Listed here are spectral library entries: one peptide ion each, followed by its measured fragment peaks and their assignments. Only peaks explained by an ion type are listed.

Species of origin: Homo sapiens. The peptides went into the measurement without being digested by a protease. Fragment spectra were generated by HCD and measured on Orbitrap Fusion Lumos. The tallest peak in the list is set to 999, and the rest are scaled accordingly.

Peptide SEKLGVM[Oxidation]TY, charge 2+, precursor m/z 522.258
136.076	537	Y immonium
182.081	806	y1
189.087	845	a2
217.082	605	b2
265.118	279	y2-18
283.129	999	y2
304.133	153	int(GVM[Oxidation])
345.176	122	b3
381.196	176	b7^2+
398.276	181	int(KLGV)
412.154	314	y3-18
417.217	180	int(LGVM[Oxidation])
430.163	163	y3
440.250	181	b4-18
458.261	291	b4
513.253	239	p-18^2+
513.754	254	p-18^2+ isotope
515.282	133	b5
568.244	128	y5-18
586.356	126	a6
614.351	653	b6
681.326	168	y6-18
697.388	500	b7-64
761.386	478	b7
763.436	240	y7-64
798.436	119	b8-64
809.422	257	y7-18
827.434	784	y7
844.424	186	b8-18
862.432	228	b8
Estimated confidence: very high

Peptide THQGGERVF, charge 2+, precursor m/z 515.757
110.071	90	H immonium
166.087	17	y1
211.119	65	a2
221.103	28	b2-18
239.114	647	b2
243.109	19	int(QGG)
266.125	31	int(HQ)
323.147	11	int(HQG)
349.161	20	b3-18
367.173	143	b3
383.684	37	b7^2+
387.699	20	y7-18^2+
400.195	12	int(GGER)
421.255	23	y3
433.217	28	b8^2+
465.233	333	y8^2+
506.753	41	p-18^2+
507.245	96	p-17^2+
607.320	38	y5
664.342	510	y6
774.391	81	y7-18
775.375	202	y7-17
792.401	999	y7
Estimated confidence: very high

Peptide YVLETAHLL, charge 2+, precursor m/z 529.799
132.102	117	y1
136.076	651	Y immonium
235.144	999	a2
263.139	318	b2
382.245	144	y3
554.333	144	y5
665.363	332	y6-18
683.375	160	y6
796.458	692	y7
895.526	74	y8
Estimated confidence: very high

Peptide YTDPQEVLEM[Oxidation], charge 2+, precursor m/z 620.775
136.076	603	Y immonium
166.053	999	y1
237.123	114	a2
265.119	96	b2
277.085	675	y2-18
295.096	310	y2
355.161	437	int(PQE)
408.180	291	y3
454.230	317	int(PQEV)
470.188	143	int(DPQE)
567.315	129	int(PQEVL)
734.296	196	b6
815.357	106	b7-18
833.364	244	b7
946.459	84	b8
Estimated confidence: very high